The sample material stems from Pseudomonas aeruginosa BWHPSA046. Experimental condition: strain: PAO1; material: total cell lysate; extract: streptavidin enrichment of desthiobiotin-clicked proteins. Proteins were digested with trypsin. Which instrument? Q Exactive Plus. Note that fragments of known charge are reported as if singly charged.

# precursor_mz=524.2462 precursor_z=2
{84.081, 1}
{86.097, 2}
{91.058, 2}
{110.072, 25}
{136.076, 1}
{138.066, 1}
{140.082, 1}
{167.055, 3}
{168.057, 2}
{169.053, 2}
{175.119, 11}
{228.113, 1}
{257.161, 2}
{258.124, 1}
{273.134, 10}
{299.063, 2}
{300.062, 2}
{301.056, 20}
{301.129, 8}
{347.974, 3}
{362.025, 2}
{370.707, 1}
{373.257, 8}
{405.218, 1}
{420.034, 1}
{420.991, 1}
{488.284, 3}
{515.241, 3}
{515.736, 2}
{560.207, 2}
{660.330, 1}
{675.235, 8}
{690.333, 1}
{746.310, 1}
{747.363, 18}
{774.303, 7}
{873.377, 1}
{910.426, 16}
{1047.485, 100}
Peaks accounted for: 110.07 is imm(H), 136.08 is imm(Y), 175.12 is y_1, 257.16 is y_2-NH3, 273.13 is a_2, 301.13 is b_2, 373.26 is y_3, 488.28 is y_4, 515.24 is parent-H2O++, 515.74 is parent-NH3++, 560.21 is b_4, 660.33 is y_5, 675.24 is b_5, 746.31 is a_6, 747.36 is y_6, 774.30 is b_6, 873.38 is b_7, 910.43 is y_7, 1047.49 is parent
Candidate peptides:
  HYSD[Carbamidomethyl]DVVR: 90%
Modifications: carbamidomethylation on D4
Chemical formula: C44H66N14O16
Theoretical neutral mass: 1046.4781 Da
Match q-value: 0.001
Observed mass: 1046.478 Da